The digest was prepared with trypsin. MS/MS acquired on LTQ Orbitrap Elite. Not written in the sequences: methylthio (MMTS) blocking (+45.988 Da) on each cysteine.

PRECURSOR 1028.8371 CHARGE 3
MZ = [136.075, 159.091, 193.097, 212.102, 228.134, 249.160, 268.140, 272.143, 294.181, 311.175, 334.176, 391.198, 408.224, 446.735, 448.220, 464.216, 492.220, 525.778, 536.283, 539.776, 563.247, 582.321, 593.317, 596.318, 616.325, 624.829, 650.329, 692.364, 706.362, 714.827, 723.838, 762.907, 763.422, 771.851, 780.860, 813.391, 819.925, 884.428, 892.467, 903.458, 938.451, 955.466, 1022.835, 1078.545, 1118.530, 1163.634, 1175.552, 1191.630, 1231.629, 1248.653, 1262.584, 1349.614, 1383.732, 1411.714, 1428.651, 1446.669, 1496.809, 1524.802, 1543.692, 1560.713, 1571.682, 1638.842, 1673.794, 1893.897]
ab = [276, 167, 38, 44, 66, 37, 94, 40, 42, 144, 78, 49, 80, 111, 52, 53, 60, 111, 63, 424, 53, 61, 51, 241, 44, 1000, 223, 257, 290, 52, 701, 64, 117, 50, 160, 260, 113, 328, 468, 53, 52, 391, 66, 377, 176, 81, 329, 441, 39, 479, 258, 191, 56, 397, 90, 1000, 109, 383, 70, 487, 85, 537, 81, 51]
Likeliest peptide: [+26.0157]-QRPGQGLEWIGRIAPGSGSTYYNEM[+15.9949]FK
Estimated confidence: less likely
Runners-up: [+26.0157]-QRPGQGLEWIGRIAP[+15.9949]GSGSTYYNEMFK [less likely]
Measured neutral mass: 3083.489 Da
Fragment ions (top candidate): 294.181 [y2], 1893.897 [y17], 593.317 [b5], 763.422 [b7], 892.467 [b8], 446.735 [b8²⁺], 1078.545 [b9], 539.776 [b9²⁺], 1191.630 [b10], 596.318 [b10²⁺], 1248.653 [b11], 624.829 [b11²⁺], 1231.629 [b11-NH3], 1163.634 [a10], 1022.835 [precursor-H2O³⁺], 136.075 [immonium Y], 159.091 [immonium W]